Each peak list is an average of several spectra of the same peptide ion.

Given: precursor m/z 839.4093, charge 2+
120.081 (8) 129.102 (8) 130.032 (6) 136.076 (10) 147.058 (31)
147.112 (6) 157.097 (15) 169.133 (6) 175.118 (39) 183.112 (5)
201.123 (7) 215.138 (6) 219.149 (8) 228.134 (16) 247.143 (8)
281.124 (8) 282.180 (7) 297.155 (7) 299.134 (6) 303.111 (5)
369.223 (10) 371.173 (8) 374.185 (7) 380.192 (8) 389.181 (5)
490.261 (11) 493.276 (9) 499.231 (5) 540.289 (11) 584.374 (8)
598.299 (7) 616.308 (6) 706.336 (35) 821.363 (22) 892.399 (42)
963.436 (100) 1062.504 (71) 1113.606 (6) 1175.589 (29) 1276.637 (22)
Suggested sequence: VGAC(pam)TLVAADSETVDR [very high, 99%]
Modified residues: propionamide on C4; Formula: C68H116N20O27S; Theoretical neutral mass: 1676.8039 Da; Backbone bonds with an ion: 11 of 15; Protein: Aspartate aminotransferase (aspC, P00509); Residues whose order the peaks leave open: V1-G2, S11-E12, T13-D15
Fragment annotation:
  129.102 a(2)
  157.097 b(2)
  175.118 y(1)
  183.112 internal-TV-H2O
  201.123 internal-TV
  215.138 internal-TL
  228.134 b(3)
  303.111 internal-GAC(pam)
  371.173 internal-C(pam)TL-H2O
  389.181 internal-C(pam)TL
  490.261 y(4)
  598.299 b(6)-H2O
  616.308 b(6)
  706.336 y(6)
  821.363 y(7)
  892.399 y(8)
  963.436 y(9)
  1062.504 y(10)
  1175.589 y(11)
  1276.637 y(12)

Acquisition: Organism of origin: Escherichia coli. Fragmentation = HCD.